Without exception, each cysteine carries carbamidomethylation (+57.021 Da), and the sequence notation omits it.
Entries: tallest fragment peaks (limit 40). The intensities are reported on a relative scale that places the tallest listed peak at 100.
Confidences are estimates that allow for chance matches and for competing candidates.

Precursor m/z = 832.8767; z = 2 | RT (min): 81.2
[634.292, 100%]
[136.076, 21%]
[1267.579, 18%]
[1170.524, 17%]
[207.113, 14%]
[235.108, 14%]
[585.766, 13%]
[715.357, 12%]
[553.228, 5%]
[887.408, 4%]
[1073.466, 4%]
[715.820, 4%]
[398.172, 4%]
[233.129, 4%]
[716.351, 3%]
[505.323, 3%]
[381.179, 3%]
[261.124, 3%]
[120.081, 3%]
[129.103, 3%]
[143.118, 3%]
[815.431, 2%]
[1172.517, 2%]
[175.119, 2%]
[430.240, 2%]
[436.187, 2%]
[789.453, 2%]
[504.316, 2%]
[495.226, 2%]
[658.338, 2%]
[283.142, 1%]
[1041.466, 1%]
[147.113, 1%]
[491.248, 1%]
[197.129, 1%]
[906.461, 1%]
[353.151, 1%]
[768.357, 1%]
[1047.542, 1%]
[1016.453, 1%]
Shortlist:
* SFYPPGEGDGPMGPTR [very high]
Theoretical neutral mass: 1663.7301 Da; Precursor mass error: +5.3 ppm; Intensity explained: 88%; Bond coverage: 10 of 15; Protein: Uncharacterized protein (NEMVEDRAFT_v1g175175, A7SWZ6); Protein's organism: Nematostella vectensis; Residues whose order the peaks leave open: S1-F2, G8-D9, P11-M12, G13-T15
Fragment assignments: y13++ (634.292) | imm. Y (136.076) | y13 (1267.579) | y12 (1170.524) | a2 (207.113) | b2 (235.108) | y12++ (585.766) | y7 (715.357) | int(PPGEGD) (553.228) | y9 (887.408) | y11 (1073.466) | y14++ (715.820) | b3 (398.172) | int(YP-CO) (233.129) | int(PPGE) (381.179) | int(YP) (261.124) | imm. F (120.081) | y1 (175.119) | y4 (430.240) | b4 (495.226) | y6 (658.338) | y10 (1016.453)

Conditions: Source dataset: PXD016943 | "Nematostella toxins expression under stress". Material from Nematostella vectensis was analysed. Recorded for this sample: material: whole polyps (3 females pooled); strain: North Carolina population; treatment: control (20 °C, normal conditions). Proteins were cut into peptides with trypsin. Instrument: Q Exactive; fragmentation: HCD.